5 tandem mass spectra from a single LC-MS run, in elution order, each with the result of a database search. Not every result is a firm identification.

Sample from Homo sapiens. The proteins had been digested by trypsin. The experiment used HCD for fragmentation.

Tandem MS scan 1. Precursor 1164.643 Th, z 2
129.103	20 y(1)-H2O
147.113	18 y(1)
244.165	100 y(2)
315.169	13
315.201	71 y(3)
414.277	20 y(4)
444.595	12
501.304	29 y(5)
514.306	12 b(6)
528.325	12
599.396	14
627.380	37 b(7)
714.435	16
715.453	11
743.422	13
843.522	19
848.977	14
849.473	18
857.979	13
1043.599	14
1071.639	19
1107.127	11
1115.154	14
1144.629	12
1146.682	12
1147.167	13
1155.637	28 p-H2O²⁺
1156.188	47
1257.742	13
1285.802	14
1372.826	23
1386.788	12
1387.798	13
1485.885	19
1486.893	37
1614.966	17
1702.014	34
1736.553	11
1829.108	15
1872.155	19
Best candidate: VKGTAGLSQNSTLEVQTLSVAPK
Certainty: 90%
Matched intensity: 39%

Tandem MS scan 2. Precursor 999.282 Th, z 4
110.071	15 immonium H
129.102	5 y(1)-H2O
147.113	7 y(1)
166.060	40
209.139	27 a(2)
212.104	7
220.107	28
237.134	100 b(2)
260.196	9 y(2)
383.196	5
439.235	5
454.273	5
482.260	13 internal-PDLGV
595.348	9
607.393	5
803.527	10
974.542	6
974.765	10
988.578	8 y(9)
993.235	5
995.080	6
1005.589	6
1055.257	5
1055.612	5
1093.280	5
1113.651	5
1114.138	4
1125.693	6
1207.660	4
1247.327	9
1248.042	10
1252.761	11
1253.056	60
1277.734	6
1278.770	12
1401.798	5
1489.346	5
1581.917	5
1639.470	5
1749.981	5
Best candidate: VHPDLGVIWVDAHTDINTPLTTTSGNLHGQPVSFLLK with an M+1 precursor
Certainty: 50%

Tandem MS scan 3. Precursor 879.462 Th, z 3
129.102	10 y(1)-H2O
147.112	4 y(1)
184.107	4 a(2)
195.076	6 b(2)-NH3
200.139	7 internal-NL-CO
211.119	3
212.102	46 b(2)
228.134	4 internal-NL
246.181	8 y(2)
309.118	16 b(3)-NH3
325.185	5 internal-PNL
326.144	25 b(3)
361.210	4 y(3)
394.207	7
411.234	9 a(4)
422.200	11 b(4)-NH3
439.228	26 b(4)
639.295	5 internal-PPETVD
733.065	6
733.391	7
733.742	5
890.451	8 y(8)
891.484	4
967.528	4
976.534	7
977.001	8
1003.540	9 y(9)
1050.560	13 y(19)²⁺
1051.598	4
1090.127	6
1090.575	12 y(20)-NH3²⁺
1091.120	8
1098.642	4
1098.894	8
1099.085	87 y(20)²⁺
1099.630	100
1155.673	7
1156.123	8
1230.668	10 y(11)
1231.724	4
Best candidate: NPNLPPETVDSLKNILTSNNIDVK with an M+1 precursor
Certainty: 90%
Matched intensity: 63%

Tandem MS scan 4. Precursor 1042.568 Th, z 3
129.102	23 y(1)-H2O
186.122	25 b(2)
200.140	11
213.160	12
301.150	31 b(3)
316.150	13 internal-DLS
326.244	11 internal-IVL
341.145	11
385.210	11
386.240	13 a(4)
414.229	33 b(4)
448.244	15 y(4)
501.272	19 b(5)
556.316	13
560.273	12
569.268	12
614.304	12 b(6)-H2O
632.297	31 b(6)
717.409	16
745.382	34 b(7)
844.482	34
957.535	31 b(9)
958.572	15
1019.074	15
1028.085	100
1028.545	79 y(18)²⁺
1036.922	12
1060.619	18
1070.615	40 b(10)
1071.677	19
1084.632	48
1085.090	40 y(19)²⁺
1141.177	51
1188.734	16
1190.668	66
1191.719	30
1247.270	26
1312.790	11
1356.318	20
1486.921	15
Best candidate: GKDLSMIVLLPN[+0.9840]EIDGLQKLEEKLTAEK
Certainty: 50%
Other candidates: GKDLSMIVLLPNEIDGLQ[+0.9840]KLEEKLTAEK - 35%
The doubt is over which residue is modified.

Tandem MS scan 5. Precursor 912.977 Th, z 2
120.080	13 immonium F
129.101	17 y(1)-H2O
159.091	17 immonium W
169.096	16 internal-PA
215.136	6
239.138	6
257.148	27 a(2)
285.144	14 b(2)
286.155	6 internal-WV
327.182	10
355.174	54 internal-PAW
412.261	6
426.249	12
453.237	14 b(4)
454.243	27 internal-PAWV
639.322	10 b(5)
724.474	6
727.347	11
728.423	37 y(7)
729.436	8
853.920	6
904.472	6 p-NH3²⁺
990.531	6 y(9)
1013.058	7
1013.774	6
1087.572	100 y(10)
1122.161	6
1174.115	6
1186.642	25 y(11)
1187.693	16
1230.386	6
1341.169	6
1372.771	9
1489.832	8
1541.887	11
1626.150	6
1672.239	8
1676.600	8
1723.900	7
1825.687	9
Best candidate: [+42.0106]-EIPAWVPFDPAAQITK
Certainty: 90%
Matched intensity: 67%